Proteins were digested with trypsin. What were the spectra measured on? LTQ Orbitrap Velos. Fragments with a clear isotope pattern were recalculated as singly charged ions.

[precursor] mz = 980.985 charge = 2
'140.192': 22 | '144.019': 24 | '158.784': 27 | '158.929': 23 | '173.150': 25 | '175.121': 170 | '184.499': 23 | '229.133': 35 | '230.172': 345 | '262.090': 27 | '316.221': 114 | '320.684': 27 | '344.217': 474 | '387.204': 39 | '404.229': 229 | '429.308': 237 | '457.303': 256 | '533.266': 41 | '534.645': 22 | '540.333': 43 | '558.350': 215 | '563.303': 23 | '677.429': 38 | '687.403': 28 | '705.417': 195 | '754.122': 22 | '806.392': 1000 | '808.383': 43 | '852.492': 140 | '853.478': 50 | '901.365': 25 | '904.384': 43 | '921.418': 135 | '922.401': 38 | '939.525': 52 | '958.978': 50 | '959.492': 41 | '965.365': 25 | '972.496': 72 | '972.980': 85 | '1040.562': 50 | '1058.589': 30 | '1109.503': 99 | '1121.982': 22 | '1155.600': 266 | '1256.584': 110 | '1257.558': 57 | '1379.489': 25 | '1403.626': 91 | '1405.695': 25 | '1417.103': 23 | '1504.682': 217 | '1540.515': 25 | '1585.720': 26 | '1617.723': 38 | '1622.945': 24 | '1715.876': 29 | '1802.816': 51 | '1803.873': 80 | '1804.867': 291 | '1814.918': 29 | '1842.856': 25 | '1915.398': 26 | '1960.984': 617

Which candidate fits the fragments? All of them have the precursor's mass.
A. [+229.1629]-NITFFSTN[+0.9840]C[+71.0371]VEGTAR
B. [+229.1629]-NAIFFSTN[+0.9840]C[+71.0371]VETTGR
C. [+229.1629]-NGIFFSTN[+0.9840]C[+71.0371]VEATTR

Option A: [+229.1629]-NITFFSTN[+0.9840]C[+71.0371]VEGTAR. Matching the b and y ions to the spectrum gives 16 for A, 2 for B and 2 for C.

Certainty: 0.99
Peak assignments:
175.121,y1
229.133,y2-NH3
230.172,cleaved tag
316.221,a1
344.217,b1
387.204,y4-NH3
404.229,y4
429.308,a2
457.303,b2
533.266,y5
540.333,b3-H2O
558.350,b3
677.429,a4
687.403,b4-H2O
705.417,b4
806.392,y7
852.492,b5
904.384,y8-NH3
921.418,y8
939.525,b6
972.496,parent-NH3²⁺
1040.562,b7
1109.503,y10
1155.600,b8
1256.584,y11
1403.626,y12
1504.682,y13
1960.984,parent